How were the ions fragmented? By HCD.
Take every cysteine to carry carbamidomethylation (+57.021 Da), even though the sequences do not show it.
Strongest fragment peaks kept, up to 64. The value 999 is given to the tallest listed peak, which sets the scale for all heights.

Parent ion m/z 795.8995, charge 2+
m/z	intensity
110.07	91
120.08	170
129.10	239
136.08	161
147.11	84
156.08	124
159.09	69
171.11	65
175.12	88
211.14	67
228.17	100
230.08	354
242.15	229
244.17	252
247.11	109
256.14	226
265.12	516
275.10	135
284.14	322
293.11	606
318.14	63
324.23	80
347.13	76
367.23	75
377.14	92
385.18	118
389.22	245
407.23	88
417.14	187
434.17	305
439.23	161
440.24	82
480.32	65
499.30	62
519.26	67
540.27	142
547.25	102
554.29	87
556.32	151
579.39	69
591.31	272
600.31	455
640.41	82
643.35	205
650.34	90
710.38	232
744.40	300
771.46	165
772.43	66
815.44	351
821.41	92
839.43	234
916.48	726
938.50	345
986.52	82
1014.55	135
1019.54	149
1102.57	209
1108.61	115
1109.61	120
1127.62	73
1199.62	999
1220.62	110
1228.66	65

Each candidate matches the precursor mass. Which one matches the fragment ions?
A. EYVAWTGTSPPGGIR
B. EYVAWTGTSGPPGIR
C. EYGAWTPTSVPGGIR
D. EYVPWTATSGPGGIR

Candidate D. Ion matches (b and y): 5 for A, 4 for B, 3 for C and 11 for D.

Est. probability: 0.99
Marked peaks:
ion	m/z
y1	175.12
y5	499.30
y6	556.32
y7	643.35
y8	744.40
y9	815.44
y10	916.48
y11	1102.57
y12	1199.62
y12 2+	600.31
b2	293.11
y12-H2O 2+	591.31
b2-H2O	275.10
a2	265.12
internal-GI	171.11
internal-PW-CO	256.14
internal-PW	284.14
imm Y	136.08
imm W	159.09